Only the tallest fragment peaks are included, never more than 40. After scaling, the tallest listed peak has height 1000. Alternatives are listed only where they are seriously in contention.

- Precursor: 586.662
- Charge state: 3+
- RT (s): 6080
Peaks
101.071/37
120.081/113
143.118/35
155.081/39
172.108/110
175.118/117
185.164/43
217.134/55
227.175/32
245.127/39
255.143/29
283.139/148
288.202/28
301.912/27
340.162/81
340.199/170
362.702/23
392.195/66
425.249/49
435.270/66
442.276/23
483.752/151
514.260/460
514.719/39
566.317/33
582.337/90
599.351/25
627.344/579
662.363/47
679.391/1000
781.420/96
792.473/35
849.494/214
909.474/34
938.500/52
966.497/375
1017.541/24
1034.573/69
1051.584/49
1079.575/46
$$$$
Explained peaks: 175.118 y1, 288.202 y2, 435.270 y3, 582.337 y4, 679.391 y5, 340.199 y5^2, 792.473 y6, 849.494 y7, 425.249 y7^2, 1034.573 y9, 566.317 y10^2, 514.260 b4, 627.344 b5, 362.702 b6^2, 781.420 b7, 909.474 b8, 966.497 b9, 483.752 b9^2, 1079.575 b10, 1017.541 y9-NH3, 599.351 a5, 938.500 a9, 1051.584 a10, 155.081 internal-PG, 217.134 internal-PF-CO, 245.127 internal-PF, 283.139 internal-PGQ, 340.162 internal-PGQG, 392.195 internal-PFF, 101.071 Q immonium, 120.081 F immonium
Candidates:
- REIDIPGQGLPFFLR [very high]
Modifications: none
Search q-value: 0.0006
Organism: Stylophora pistillata
Precursor neutral mass: 1756.964 Da
Cleavage: one end was not made by the enzyme
Residues whose order the peaks leave open: R1-D4

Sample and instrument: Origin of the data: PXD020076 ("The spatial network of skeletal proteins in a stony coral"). Biological source: Stylophora pistillata. Experimental condition: material: skeleton (cleaned skeletal powder); treatment: BS3 cross-linking; extract: EDTA-insoluble skeletal organic matrix. Proteolysis was carried out with trypsin. Tandem mass spectra were obtained on Q Exactive HF.